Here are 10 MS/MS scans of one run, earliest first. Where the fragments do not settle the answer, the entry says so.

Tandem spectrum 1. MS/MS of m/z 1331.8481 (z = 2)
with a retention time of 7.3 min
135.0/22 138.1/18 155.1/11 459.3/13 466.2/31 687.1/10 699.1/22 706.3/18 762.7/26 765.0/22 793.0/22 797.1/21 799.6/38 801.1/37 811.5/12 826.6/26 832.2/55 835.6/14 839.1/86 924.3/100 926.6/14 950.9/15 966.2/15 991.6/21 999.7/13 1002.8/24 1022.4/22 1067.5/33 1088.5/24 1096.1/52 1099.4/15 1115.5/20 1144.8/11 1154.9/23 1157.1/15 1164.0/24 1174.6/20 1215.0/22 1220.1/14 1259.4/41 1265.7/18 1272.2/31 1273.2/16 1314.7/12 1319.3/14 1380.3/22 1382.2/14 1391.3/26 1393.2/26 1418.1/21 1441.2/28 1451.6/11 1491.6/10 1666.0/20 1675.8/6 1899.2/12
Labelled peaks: no assignments
Assignment: no reliable match

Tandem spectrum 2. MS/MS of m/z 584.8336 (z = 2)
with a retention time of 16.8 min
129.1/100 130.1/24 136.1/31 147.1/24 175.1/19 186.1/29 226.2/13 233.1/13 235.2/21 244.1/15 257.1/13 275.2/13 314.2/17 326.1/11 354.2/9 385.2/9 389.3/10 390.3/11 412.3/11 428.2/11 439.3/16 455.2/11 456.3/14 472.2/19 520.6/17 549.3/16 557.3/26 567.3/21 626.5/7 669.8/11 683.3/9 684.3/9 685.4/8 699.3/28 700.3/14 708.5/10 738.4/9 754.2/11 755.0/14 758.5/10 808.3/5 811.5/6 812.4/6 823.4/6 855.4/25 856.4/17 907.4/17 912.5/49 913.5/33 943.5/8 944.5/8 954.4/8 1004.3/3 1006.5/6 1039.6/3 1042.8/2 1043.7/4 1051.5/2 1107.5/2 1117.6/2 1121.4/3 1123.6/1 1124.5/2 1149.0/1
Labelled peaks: b2 (129.1), y1 (175.1), b3 (257.1), b4 (314.2), y7²⁺ (428.2), y10²⁺ (549.3), y6 (758.5), y7 (855.4), y7 isotope (856.4), y8 (912.5), y8 isotope (913.5)
Assignment: AGKGPGLQVWR
ID confidence: 90%
PTMs: none
Chemical formula: C53H85N17O13
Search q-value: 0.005
Species: Xenopus laevis

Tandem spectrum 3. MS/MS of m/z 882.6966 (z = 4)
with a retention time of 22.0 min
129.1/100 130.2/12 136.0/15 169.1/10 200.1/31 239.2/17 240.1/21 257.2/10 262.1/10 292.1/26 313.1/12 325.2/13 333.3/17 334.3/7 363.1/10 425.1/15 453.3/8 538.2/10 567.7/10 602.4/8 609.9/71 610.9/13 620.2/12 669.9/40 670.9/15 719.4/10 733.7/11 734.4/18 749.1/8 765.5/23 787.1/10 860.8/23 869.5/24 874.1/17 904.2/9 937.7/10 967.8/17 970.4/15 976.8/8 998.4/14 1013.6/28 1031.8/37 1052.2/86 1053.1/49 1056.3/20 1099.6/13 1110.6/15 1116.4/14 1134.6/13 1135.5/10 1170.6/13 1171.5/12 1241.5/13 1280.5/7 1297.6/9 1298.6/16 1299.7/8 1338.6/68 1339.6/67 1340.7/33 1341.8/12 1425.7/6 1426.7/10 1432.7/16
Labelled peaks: no assignments
Assignment: unidentified

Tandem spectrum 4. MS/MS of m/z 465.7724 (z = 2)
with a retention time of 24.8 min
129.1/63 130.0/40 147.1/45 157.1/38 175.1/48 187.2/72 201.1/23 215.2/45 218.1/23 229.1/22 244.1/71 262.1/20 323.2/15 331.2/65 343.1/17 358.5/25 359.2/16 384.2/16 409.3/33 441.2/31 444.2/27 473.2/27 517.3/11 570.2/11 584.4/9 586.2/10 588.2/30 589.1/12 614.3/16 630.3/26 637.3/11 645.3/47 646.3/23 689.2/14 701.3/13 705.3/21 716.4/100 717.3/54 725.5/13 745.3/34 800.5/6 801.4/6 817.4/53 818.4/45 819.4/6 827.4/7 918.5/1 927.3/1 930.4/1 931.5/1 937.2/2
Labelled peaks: y1-H2O (129.1), y1 (147.1), y2-NH3 (201.1), y2 (218.1), y6²⁺ (323.2), y3 (331.2), b3 (343.1), y5-H2O (570.2), y5 (588.2), y5 isotope (589.1), y6 (645.3), y6 isotope (646.3)
Assignment: ERGEKLAK
ID confidence: 60%

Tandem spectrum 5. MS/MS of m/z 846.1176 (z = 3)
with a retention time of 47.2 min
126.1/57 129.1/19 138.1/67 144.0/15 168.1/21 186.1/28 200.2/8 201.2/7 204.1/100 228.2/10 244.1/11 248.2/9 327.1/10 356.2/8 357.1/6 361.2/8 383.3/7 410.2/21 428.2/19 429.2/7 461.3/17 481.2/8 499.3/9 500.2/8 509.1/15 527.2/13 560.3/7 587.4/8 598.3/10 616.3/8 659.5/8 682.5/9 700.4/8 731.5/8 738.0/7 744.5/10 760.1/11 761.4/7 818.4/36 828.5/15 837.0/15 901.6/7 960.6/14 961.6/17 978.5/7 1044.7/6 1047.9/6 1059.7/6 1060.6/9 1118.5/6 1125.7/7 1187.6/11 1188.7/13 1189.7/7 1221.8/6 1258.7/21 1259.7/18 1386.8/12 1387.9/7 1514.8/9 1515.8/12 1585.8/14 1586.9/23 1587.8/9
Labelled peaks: no assignments
Assignment: unknown

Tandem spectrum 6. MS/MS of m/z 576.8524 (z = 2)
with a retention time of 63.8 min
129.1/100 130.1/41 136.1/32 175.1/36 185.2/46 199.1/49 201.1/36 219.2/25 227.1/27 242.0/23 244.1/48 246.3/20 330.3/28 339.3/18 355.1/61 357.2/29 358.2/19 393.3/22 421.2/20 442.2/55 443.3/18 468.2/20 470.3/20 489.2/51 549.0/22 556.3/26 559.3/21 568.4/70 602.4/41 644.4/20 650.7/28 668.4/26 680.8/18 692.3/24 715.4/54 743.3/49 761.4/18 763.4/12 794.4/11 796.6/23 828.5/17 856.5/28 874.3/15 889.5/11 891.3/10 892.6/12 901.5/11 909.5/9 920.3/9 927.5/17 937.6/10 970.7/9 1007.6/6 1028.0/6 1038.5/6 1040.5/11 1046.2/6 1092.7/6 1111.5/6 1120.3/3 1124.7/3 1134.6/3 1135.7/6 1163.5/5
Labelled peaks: y1-H2O (129.1), b2-NH3 (227.1), b2 (244.1), b3-H2O (339.3), b3 (357.2), y4 (442.2), y4 isotope (443.3), b4-NH3 (468.2), y6 (668.4), y7 (796.6), b8-H2O (889.5), y8-NH3 (892.6), y8 (909.5), y9-NH3 (1007.6)
Assignment: QDLQILPVVK
ID confidence: 80%

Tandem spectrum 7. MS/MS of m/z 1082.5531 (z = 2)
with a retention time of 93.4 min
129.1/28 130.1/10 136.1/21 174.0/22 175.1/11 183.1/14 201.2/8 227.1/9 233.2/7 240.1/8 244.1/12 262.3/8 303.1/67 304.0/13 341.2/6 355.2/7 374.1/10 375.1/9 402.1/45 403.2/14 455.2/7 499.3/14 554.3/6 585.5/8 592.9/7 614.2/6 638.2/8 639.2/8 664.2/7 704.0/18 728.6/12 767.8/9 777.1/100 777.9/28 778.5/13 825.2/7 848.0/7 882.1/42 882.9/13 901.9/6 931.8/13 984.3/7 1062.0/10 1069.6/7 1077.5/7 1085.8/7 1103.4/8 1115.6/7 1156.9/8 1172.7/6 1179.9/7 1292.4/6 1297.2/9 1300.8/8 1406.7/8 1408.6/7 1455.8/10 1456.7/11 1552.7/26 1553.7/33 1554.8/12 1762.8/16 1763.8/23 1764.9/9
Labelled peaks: y1-H2O (129.1), b1 (174.0), y2-H2O (244.1), y2 (262.3), b2 (303.1), a3 (374.1), b3 (402.1), b3 isotope (403.2), b4 (499.3), y12²⁺ (728.6), y13²⁺ (777.1), a7 (778.5), y15²⁺ (882.1), y16²⁺ (931.8), y12 (1455.8), y12 isotope (1456.7), y13 (1552.7), y15 (1762.8)
Assignment: [Acetyl]-MEVPLPPEDQELRNVIDK
ID confidence: 90%
PTMs: acetylation on the N-terminus
Chemical formula: C94H154N24O32S
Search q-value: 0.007

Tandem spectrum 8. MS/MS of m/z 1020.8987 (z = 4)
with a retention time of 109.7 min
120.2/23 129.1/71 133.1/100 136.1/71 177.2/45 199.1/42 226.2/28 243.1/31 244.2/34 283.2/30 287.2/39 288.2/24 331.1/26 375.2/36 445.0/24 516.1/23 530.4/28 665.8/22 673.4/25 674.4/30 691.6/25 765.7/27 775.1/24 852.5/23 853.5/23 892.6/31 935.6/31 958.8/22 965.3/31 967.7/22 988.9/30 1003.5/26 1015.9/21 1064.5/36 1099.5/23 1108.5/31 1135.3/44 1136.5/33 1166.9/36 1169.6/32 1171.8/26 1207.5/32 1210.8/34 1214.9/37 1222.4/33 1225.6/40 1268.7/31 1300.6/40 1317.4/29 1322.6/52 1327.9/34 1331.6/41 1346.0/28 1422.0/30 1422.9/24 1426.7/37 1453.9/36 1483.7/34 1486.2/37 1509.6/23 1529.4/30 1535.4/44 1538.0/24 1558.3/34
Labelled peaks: no assignments
Assignment: unknown

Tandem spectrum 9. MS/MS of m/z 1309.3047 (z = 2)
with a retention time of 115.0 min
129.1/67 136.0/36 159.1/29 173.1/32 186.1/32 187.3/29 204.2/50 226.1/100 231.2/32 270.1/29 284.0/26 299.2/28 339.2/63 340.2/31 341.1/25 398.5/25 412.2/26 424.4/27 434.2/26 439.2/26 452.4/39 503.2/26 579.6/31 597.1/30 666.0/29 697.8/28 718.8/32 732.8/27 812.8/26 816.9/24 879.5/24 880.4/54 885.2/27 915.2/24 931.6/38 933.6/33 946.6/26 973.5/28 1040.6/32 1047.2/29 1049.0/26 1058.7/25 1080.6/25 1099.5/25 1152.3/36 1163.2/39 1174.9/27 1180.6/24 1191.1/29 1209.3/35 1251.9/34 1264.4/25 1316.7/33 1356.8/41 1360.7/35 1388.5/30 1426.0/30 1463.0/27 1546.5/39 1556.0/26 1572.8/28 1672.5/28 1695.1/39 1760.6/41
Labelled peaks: no assignments
Assignment: not identified

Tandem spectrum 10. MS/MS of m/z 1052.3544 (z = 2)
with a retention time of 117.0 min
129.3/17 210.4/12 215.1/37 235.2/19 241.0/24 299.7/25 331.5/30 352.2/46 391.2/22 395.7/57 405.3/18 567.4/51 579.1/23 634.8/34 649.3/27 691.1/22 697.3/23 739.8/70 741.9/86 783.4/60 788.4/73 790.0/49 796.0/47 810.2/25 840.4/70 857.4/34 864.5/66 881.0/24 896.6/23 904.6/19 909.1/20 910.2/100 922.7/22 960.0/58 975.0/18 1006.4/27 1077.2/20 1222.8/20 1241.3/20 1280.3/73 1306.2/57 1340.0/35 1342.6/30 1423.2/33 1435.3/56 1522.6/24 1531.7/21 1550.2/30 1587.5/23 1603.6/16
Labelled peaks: no assignments
Assignment: no confident match

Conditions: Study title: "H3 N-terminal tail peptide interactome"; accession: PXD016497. Species sampled: Xenopus laevis. Experimental condition: material: egg extract; extract: biotinylated H3.3 N-terminal tail peptide pull-down, streptavidin beads. Digestion was done with trypsin. The instrument was Orbitrap Fusion, and the fragmentation method was HCD. Low-resolution MS/MS; allow 0.5 m/z on fragment masses.